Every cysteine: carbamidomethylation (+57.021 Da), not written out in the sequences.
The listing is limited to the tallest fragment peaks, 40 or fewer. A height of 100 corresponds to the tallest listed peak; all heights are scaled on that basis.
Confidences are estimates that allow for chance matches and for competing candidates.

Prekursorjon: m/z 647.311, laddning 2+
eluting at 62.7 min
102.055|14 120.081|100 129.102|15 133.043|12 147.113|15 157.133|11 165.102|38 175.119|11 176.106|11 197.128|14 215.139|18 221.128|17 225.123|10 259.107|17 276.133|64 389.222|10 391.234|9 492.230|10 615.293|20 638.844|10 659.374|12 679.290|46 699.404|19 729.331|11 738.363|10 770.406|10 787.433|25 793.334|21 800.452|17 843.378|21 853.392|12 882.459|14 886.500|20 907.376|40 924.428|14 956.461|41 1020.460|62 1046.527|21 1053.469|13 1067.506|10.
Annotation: 147.113 (y_1), 391.234 (y_3), 129.102 (y_1-H2O), 102.055 (imm E), 120.081 (imm F)
Rank 1: GGELANETMPFK - tentative, 60%
Likely co-fragmented peptide: FQLNNPMM[Oxidation]ER, charge 2, m/z 648.30; its peaks: 175.119 (y_1), 276.133 (b_2), 389.222 (b_3), 679.290 (y_5), 793.334 (y_6), 907.376 (y_7), 1020.460 (y_8)

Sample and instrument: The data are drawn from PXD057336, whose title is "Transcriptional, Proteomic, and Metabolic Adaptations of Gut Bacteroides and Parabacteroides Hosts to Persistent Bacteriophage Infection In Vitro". The enzyme used for digestion was trypsin. MS/MS on Orbitrap Exploris 480, fragmentation by HCD.